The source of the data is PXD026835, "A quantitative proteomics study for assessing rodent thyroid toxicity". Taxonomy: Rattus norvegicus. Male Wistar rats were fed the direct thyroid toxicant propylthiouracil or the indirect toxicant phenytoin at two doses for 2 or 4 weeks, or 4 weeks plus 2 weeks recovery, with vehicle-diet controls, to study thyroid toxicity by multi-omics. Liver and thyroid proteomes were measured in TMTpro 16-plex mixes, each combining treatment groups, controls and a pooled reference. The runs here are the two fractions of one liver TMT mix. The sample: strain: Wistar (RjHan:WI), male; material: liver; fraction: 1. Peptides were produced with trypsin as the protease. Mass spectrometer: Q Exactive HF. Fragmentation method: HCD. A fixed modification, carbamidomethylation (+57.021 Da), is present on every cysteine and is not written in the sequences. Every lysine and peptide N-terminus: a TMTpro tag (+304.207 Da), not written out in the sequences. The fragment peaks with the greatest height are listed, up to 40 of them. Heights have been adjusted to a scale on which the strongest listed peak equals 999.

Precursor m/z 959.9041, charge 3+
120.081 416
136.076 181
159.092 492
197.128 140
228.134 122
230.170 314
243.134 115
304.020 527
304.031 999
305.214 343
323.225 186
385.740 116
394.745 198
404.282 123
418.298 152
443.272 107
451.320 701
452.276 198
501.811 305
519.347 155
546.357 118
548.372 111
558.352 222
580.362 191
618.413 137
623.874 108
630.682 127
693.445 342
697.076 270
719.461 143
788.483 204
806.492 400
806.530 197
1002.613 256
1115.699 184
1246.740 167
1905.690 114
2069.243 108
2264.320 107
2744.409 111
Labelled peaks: 451.320 [y1 +K], 580.362 [y2 +E], 693.445 [y3 +L], 806.530 [y4 +I], 418.298 [b1 +L], 519.347 [b2 +T], 618.413 [b3 +V], 719.461 [b4 +T], 806.492 [b5 +S], 1002.613 [b7 +PV], 1115.699 [b8 +L], 1246.740 [b9 +M], 788.483 [b5-H2O], 159.092 [Imm-W], 305.214 [intact tag]
Plausible peptides: {"LTVTSPVLMWVQALDLILEK": 0.99}
Modified residues: only the fixed ones | Calculated mass: 2876.6946 Da | Precursor error: -1.4 ppm | Bonds covered: 12 of 19 | Source protein: Xylulose kinase (Xylb, Q3MIF4) | Measured neutral mass: 2876.690 Da | Order taken from the database: P6-V7, W10-L16